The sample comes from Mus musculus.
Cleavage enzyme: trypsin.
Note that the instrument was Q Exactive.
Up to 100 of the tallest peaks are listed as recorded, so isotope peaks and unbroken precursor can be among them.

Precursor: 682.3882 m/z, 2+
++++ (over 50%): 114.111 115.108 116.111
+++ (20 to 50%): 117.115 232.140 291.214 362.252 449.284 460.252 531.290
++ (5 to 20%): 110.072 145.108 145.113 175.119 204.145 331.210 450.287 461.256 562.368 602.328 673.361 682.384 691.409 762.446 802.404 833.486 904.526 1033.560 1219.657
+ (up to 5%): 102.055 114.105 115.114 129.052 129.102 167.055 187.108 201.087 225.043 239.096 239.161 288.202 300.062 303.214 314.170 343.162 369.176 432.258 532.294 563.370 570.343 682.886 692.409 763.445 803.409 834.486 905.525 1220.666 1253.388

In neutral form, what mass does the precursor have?
Multiplying (m/z − 1.00728) by 2 gives a neutral mass of 1362.762 Da.

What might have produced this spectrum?
* [+144.1021]-SVEAAAELSAK[+144.1021] [very strong]

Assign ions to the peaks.
y1 (291.21), y2 (362.25), y3 (449.28), y4 (562.37), y5 (691.41), y6 (762.45), y7 (833.49), y8 (904.53), y9 (1033.56), b1 (232.14), b2 (331.21), b3 (460.25), b4 (531.29), b5 (602.33), b6 (673.36), b7 (802.40), a1 (204.15), a2 (303.21), a3 (432.26), p++ (682.38), EA internal (201.09), AEL internal (314.17), EAAA internal (343.16), Imm-E (102.06), intact tag (145.11), tag reporter (114.11), tag reporter (114.11), tag reporter (115.11), tag reporter (115.11), tag reporter (116.11), tag reporter (117.12), y3 13C (450.29), b3 13C (461.26), b4 13C (532.29), y4 13C (563.37), p++ 13C (682.89), y5 13C (692.41), y6 13C (763.45), b7 13C (803.41), y7 13C (834.49), y8 13C (905.53)

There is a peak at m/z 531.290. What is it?
The ion b4 accounts for m/z 531.290: the first 4 residues (SVEA), charge 1+.